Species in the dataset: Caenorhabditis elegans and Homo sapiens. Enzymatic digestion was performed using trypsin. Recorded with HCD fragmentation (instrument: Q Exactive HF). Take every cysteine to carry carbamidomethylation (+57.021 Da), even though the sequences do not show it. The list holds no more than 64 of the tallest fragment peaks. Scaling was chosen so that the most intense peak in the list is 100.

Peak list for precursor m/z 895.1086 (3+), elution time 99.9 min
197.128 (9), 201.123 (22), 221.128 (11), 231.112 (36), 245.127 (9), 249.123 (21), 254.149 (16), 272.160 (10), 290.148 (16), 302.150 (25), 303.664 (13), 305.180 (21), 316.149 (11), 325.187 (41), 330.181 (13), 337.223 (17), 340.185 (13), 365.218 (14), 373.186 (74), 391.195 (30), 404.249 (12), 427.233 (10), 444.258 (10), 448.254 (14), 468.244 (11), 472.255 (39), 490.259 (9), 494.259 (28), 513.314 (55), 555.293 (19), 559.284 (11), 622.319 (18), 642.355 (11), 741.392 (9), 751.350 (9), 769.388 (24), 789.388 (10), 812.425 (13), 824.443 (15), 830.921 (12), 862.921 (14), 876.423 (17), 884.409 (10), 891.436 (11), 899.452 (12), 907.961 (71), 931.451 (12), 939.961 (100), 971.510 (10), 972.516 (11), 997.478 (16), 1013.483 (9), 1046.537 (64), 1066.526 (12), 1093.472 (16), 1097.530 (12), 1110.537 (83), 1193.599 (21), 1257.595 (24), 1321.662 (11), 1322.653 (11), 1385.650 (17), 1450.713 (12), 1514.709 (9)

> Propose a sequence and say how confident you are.
  AAFTVSLDPGPLEQFPHSM[Oxidation]EPQLR (prob. 99%)

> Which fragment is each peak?
| m/z | ion |
|---|---|
| 201.123 | int(TV) |
| 221.128 | int(FT-CO) |
| 231.112 | int(FT-H2O) |
| 245.127 | int(FP) |
| 249.123 | int(FT) |
| 290.148 | b3 |
| 316.149 | int(SLD) |
| 340.185 | int(PLE) |
| 365.218 | int(PGPL) |
| 373.186 | b4-H2O |
| 391.195 | b4 |
| 468.244 | int(PLEQ) |
| 472.255 | b5-H2O |
| 490.259 | b5 |
| 494.259 | int(PGPLE) |
| 513.314 | y4 |
| 559.284 | b6-H2O |
| 622.319 | int(PGPLEQ) |
| 642.355 | y5 |
| 789.388 | y6 |
| 812.425 | y7-CH4SO |
| 830.921 | y14-CH4SO++ |
| 862.921 | y14++ |
| 876.423 | y7 |
| 891.436 | y15++ |
| 907.961 | y16-CH4SO++ |
| 931.451 | y16-NH3++ |
| 939.961 | y16++ |
| 997.478 | y17++ |
| 1013.483 | y8 |
| 1046.537 | y9-CH4SO |
| 1097.530 | y19++ |
| 1110.537 | y9 |
| 1193.599 | y10-CH4SO |
| 1257.595 | y10 |
| 1321.662 | y11-CH4SO |
| 1385.650 | y11 |
| 1514.709 | y12 |

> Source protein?
mRNA turnover protein 4 homolog (MRTO4, Q9UKD2, Homo sapiens), residues 131 to 154.

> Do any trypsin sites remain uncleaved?
Zero.

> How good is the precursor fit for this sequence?
The expected m/z is 895.1110, making the error -2.7 ppm.